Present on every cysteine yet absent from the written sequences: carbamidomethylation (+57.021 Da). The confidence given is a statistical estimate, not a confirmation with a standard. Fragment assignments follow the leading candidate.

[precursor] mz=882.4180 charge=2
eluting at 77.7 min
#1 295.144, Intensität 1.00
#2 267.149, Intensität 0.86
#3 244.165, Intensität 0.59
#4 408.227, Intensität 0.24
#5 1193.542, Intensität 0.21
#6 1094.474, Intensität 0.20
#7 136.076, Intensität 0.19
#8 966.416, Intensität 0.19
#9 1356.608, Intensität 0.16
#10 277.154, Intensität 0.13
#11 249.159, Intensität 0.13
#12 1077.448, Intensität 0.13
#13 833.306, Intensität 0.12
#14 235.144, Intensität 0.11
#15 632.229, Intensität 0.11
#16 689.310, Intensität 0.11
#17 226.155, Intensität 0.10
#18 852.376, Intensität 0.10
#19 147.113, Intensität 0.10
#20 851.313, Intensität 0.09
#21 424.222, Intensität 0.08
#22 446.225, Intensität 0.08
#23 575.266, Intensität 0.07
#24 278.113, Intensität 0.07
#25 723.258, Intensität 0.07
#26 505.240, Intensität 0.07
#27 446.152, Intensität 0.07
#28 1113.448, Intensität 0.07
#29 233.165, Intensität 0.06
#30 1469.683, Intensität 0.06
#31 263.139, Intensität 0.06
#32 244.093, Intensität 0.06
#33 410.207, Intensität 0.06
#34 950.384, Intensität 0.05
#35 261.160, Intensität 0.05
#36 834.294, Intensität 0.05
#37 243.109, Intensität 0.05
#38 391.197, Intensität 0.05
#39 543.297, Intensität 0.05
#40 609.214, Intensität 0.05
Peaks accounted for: 136.076 (imm(Y)), 147.113 (y1), 226.155 (y2-H2O), 233.165 (int(FI-CO)), 235.144 (int(YV-CO)), 243.109 (int(QN)), 244.093 (int(NE)), 244.165 (y2), 249.159 (int(IY-CO)), 261.160 (int(FI)), 263.139 (int(YV)), 267.149 (a2), 277.154 (int(IY)), 278.113 (int(NY)), 295.144 (b2), 391.197 (int(YVQ)), 408.227 (b3), 424.222 (int(FIY)), 446.152 (int(NESD)), 446.225 (y4), 505.240 (int(YVQN)), 575.266 (y5), 689.310 (y6), 852.376 (y7), 966.416 (y8), 1077.448 (y9-NH3), 1094.474 (y9), 1193.542 (y10), 1356.608 (y11), 1469.683 (y12)
Possible sequences:
#1 FFIYVQNYNESDPK (confidence 99%)
Molecular formula: C83H114N18O25
Mass error: +0.7 ppm
Bonds covered: 11 of 13
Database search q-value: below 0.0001
Protein match: Guanosine nucleotide diphosphate dissociation inhibitor (KK1_021077, A0A151UC16)
Organism: Cajanus cajan
Order not fixed by the main ion series: S11-D12

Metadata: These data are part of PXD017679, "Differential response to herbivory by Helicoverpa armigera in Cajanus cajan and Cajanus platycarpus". Organism of origin: Cajanus cajan. The sample: material: leaf. Protein cleavage by trypsin. The experiment used Q Exactive HF as its mass spectrometer.